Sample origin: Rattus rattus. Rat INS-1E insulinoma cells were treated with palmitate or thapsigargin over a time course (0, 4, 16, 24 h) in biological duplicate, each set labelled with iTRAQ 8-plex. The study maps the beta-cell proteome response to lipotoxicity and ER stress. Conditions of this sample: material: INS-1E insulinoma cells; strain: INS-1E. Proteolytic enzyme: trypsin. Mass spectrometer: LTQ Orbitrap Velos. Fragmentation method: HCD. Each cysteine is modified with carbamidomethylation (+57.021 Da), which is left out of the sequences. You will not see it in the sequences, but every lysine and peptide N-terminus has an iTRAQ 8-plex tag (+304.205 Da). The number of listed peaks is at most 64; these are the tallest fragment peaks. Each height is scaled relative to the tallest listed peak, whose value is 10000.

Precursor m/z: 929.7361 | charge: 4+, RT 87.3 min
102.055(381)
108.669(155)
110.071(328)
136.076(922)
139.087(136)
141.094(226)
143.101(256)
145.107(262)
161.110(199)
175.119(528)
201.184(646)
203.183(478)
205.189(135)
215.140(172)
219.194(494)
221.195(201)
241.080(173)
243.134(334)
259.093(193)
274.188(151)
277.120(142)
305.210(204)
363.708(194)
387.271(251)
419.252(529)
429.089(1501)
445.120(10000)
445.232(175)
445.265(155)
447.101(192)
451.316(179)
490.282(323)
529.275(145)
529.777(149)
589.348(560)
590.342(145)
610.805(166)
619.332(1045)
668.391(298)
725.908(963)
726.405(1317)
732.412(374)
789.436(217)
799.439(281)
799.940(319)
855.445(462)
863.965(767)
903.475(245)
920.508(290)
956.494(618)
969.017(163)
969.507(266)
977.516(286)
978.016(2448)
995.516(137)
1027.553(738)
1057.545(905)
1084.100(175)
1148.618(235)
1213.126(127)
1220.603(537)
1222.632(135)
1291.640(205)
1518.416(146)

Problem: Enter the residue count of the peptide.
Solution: It contains 26 residues.

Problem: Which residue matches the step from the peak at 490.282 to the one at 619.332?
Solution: A residue mass of 129.043, that of glutamate (E), matches the observed gap of 129.050.

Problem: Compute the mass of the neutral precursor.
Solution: Evaluating 4 × (m/z − 1.00728) gives 3714.915 Da.

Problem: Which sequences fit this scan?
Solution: NAEIGNKDFELDVLEEAYTTEHW[Oxidation]LVR
Reliability: probable

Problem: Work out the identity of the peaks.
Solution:
mz,ion
102.06,imm. E
110.07,imm. H
136.08,imm. Y
175.12,y1
215.14,internal EI-CO
241.08,internal EE-H2O
243.13,internal EI
259.09,internal EE
274.19,y2
277.12,internal FE
305.21,tag ion
363.71,y5^2+
387.27,y3
419.25,b1
490.28,b2
529.28,y8^2+
529.78,y8^2+ isotope
589.35,y4
590.34,y4 isotope
610.81,y9^2+
619.33,b3
668.39,b7^2+
725.91,b8^2+
726.41,y5
732.41,b4
789.44,b5
799.44,b9^2+
799.94,b9^2+ isotope
855.45,y6
863.97,b10^2+
903.48,b6
920.51,b11^2+
956.49,y7
969.02,b12-H2O^2+
969.51,b12-NH3^2+
978.02,b12^2+
995.52,y16^2+
1027.55,b13^2+
1057.55,y8
1084.10,b14^2+
1148.62,b15^2+
1213.13,b16^2+
1220.60,y9
1291.64,y10

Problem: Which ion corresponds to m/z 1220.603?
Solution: You are looking at y9 at m/z 1220.603, which corresponds to the last 9 residues (YTTEHWLVR), charge 1+.

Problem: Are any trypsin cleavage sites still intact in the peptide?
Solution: 1, on the C-terminal side of K7.

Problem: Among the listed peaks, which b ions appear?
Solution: b1, b2, b3, b4, b5, b6, b7, b8, b9, b10, b11, b12, b13, b14, b15 and b16.